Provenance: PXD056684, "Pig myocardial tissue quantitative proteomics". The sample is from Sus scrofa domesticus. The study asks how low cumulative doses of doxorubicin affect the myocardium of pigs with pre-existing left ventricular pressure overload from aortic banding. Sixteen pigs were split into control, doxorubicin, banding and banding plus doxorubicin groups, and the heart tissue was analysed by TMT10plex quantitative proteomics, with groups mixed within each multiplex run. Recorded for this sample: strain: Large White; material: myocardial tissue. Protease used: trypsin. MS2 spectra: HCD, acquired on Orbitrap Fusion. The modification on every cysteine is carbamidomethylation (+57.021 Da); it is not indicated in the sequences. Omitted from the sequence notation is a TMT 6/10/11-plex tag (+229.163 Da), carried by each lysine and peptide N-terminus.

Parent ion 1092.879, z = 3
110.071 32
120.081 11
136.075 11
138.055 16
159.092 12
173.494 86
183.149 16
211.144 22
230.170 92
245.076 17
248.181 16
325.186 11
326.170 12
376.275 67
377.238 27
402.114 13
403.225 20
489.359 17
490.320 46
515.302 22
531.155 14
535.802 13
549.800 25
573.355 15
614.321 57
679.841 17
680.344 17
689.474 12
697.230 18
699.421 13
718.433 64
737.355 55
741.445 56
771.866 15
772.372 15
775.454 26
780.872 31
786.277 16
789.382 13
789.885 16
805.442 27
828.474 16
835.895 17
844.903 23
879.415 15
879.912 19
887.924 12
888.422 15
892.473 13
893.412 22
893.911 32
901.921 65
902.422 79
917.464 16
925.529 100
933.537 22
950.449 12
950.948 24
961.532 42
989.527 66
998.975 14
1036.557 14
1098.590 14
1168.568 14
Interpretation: FIIDGWHEMDSQNPLFQPSPAM(+15.99)NK
Reliability: near certain, 99%
Alternative assignments: nothing close
PTMs: oxidation on M22
Formula: C142[13C]8H224N34[15N]2O42S2
Calculated mass: 3275.6149 Da
Bonds covered: 17 of 23
Organism: Sus scrofa
Observed mass: 3275.615 Da
Fragment annotation:
110.071 32 imm H
120.081 11 imm F
136.075 11 ?
138.055 16 ?
159.092 12 imm W
173.494 86 ?
183.149 16 internal PL-CO
211.144 22 internal PL
230.170 92 whole tag
245.076 17 ?
248.181 16 ?
325.186 11 internal NPL
326.170 12 ?
376.275 67 y1
377.238 27 b1
402.114 13 ?
403.225 20 y5^2
489.359 17 ?
490.320 46 b2
515.302 22 ?
531.155 14 ?
535.802 13 ?
549.800 25 b7^2
573.355 15 y3-CH4SO
614.321 57 b8^2
679.841 17 b9^2
680.344 17 b9^2 13C
689.474 12 ?
697.230 18 ?
699.421 13 ?
718.433 64 b4
737.355 55 b10^2
741.445 56 y5-CH4SO
771.866 15 b11-H2O^2
772.372 15 b11-H2O^2 13C
775.454 26 b5
780.872 31 b11^2
786.277 16 ?
789.382 13 ?
789.885 16 ?
805.442 27 y5
828.474 16 y6-CH4SO
835.895 17 b12-H2O^2
844.903 23 b12^2
879.415 15 ?
879.912 19 ?
887.924 12 ?
888.422 15 ?
892.473 13 y6
893.412 22 b13-NH3^2
893.911 32 b13-NH3^2 13C
901.921 65 b13^2
902.422 79 b13^2 13C
917.464 16 ?
925.529 100 y7-CH4SO
933.537 22 a6
950.449 12 b14^2
950.948 24 b14^2 13C
961.532 42 b6
989.527 66 y7
998.975 14 ?
1036.557 14 ?
1098.590 14 b7
1168.568 14 ?